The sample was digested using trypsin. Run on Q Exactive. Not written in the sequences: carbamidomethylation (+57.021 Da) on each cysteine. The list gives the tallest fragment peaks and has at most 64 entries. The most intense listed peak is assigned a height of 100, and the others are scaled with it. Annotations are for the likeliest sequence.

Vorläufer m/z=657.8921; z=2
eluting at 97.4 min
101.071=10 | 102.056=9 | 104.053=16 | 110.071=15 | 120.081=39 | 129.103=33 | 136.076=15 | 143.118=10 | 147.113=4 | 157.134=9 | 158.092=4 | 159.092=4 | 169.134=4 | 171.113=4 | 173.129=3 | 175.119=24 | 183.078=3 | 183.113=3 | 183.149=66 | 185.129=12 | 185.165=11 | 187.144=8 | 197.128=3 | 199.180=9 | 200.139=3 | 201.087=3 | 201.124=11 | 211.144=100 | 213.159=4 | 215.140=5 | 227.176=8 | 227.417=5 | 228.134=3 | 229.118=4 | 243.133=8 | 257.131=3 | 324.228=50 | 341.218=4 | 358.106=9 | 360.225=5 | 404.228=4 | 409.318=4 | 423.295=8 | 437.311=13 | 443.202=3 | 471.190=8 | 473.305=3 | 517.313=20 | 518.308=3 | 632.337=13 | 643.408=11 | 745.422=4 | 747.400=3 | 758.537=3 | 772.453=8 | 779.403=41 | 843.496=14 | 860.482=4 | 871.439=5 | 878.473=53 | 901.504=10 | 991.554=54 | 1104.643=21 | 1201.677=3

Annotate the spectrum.
y1 +R	175.12
y3 +TQ	404.23
y4 +L	517.31
y5 +D	632.34
y6 +F	779.40
y7 +V	878.47
y8 +I	991.55
y9 +I	1104.64
b2 +LP	211.14
b3 +I	324.23
b4 +I	437.31
y1-NH3	158.09
a2	183.15
a4	409.32
internal IV-CO	185.17
internal LT-CO	187.14
internal LT-H2O	197.13
internal II-CO	199.18
internal DL-CO	201.12
internal IV	213.16
internal LT	215.14
internal II	227.18
internal DL	229.12
internal IVF	360.23
internal PIIV	423.30
imm(Q)	101.07
imm(F)	120.08

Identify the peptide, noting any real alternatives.
LPIIVFDLTQR, firm, 99%

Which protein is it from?
Uridylate kinase (pyrH, Q1D1I1), residues 215 to 225.

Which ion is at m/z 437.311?
Ion: b4. m/z: 437.311. Corresponds to the first 4 residues (LPII), charge 1+.

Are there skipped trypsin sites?
There are none.